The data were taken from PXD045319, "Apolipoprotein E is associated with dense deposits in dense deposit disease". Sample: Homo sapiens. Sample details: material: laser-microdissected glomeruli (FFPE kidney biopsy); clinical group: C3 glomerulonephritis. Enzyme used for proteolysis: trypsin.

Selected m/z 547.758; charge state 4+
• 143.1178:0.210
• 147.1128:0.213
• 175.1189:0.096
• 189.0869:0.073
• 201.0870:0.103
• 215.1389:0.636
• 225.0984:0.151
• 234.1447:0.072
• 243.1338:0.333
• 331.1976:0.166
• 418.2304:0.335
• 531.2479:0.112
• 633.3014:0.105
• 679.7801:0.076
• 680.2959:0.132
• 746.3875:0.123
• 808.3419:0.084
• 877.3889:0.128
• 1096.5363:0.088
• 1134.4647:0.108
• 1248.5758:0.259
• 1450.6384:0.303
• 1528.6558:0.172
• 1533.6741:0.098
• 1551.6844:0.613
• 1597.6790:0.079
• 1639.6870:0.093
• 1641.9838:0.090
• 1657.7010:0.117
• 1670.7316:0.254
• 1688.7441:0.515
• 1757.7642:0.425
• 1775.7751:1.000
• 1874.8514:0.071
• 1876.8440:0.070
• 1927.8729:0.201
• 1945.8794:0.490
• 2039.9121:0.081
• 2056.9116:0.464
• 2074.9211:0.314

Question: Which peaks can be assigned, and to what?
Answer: y1 +K = 147.1128; y2 +S = 234.1447; y3 +P = 331.1976; y4 +S = 418.2304; y11 = 1248.5758; y13 +SD = 1450.6384; y14 +T = 1551.6844; y15 +H = 1688.7441; y16 +S = 1775.7751; y17 +V = 1874.8514; y18 +A = 1945.8794; y19 +E = 2074.9211; b2 +LE = 243.1338; y14-H2O = 1533.6741; y15-H2O = 1670.7316; y16-H2O = 1757.7642; y18-H2O = 1927.8729; y19-H2O = 2056.9116; b16-NH3²⁺ = 877.3889; a2 = 215.1389; internal-TS = 189.0869; internal-EA = 201.0870; internal-SH = 225.0984

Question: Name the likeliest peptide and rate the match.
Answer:
* LEAVSHTSDMHRGYADSPSK, confident

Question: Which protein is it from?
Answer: Adenylyl cyclase-associated protein 1 (CAP1, Q01518), residues 18 to 37.